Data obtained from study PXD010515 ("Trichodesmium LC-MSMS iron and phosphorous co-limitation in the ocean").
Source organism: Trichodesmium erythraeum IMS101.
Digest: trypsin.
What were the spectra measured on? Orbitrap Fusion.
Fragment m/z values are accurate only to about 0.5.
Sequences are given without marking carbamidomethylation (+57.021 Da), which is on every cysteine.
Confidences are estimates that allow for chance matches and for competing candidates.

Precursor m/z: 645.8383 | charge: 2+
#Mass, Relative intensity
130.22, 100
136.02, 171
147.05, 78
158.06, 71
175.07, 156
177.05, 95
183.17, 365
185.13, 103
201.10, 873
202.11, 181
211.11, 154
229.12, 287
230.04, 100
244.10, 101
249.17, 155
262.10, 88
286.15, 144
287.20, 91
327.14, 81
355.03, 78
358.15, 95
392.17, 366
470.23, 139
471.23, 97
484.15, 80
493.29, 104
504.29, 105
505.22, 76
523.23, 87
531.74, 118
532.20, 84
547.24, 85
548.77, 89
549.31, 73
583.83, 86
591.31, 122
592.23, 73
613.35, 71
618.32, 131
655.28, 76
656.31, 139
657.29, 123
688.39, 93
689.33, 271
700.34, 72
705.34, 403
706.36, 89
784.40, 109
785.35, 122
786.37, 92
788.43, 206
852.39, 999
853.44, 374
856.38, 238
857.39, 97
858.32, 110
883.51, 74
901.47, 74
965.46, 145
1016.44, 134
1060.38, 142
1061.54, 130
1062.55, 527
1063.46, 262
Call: VEPIFNSSIER (confidence 0.99)
Modified residues: none
Calculated monoisotopic mass: 1289.6616 Da
Mass error: +0.4 ppm
Matched intensity: 48%
Bonds covered: 7 of 10
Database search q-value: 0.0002
Protein's organism: Trichodesmium erythraeum
Peak identities:
- 158.06: y1-17
- 175.07: y1
- 201.10: a2
- 211.11: b2-18
- 229.12: b2
- 286.15: y2-18
- 504.29: y4
- 531.74: y9(2+)
- 591.31: y5
- 700.34: b6
- 705.34: y6
- 706.36: y6 M+1
- 852.39: y7
- 853.44: y7 M+1
- 856.38: b8-18
- 965.46: y8
- 1062.55: y9
- 1063.46: y9 M+1